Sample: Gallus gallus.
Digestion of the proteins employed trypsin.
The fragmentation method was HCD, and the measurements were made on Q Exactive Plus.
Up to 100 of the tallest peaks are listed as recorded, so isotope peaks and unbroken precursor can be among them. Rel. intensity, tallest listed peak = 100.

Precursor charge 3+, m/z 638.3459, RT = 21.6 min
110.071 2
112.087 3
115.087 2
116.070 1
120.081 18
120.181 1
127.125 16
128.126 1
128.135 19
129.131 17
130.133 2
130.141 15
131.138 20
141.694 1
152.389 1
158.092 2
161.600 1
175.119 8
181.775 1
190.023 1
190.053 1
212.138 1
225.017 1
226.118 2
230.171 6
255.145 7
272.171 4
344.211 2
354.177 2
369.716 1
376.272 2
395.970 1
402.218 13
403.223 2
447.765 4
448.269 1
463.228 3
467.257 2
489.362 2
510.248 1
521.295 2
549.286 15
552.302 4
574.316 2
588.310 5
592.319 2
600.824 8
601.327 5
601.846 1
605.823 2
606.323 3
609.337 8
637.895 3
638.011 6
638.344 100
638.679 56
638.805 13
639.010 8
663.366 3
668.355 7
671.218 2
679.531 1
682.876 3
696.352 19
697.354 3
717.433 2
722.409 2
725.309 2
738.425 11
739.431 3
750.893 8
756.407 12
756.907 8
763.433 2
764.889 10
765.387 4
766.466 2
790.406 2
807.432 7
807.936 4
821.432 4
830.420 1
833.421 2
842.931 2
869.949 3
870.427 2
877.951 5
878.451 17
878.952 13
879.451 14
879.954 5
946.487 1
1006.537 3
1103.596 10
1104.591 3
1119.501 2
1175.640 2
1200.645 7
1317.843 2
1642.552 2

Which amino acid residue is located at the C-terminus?
Arginine, written R.

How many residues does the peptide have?
It has 14 residues.

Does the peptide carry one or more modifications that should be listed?
Yes. Modification entry: a TMT 6/10/11-plex tag on the N-terminus.

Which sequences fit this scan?
(tmt)-GDFFPPERPQQLPR - confident

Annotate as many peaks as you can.
112.087 -> immonium R-NH3, 120.081 -> immonium F, 127.125 -> reporter, 128.126 -> reporter, 128.135 -> reporter, 129.131 -> reporter, 130.133 -> reporter, 130.141 -> reporter, 131.138 -> reporter, 158.092 -> y1-NH3, 175.119 -> y1, 226.118 -> PQ internal, 230.171 -> whole tag, 255.145 -> y2-NH3, 272.171 -> y2, 354.177 -> PQQ internal, 369.716 -> y6^2, 402.218 -> b2, 403.223 -> b2 iso1, 447.765 -> y7^2, 448.269 -> y7^2 iso1, 467.257 -> PQQL internal, 521.295 -> a3, 549.286 -> b3, 552.302 -> y9-NH3^2, 588.310 -> b8^2, 600.824 -> y10-NH3^2, 601.327 -> y10-NH3^2 iso1, 609.337 -> y10^2, 638.344 -> precursor^3, 638.679 -> precursor^3 iso1, 639.010 -> precursor^3 iso2, 668.355 -> a4, 682.876 -> y11^2, 696.352 -> b4, 697.354 -> b4 iso1, 738.425 -> y6, 739.431 -> y6 iso1, 756.407 -> y12^2, 756.907 -> y12^2 iso1, 764.889 -> b11^2, 765.387 -> b11^2 iso1, 821.432 -> b12^2, 1006.537 -> y8-NH3, 1103.596 -> y9-NH3, 1104.591 -> y9-NH3 iso1, 1200.645 -> y10-NH3

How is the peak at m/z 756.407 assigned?
m/z 756.407 is assigned as y12^2, that is, the last 12 residues (FFPPERPQQLPR), charge 2+.

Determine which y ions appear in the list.
y1, y2, y6, y7, y10, y11 and y12.

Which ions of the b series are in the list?
b2, b3, b4, b8, b11 and b12.

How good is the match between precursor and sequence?
Calculated m/z: 638.3459; error: 0.0 ppm.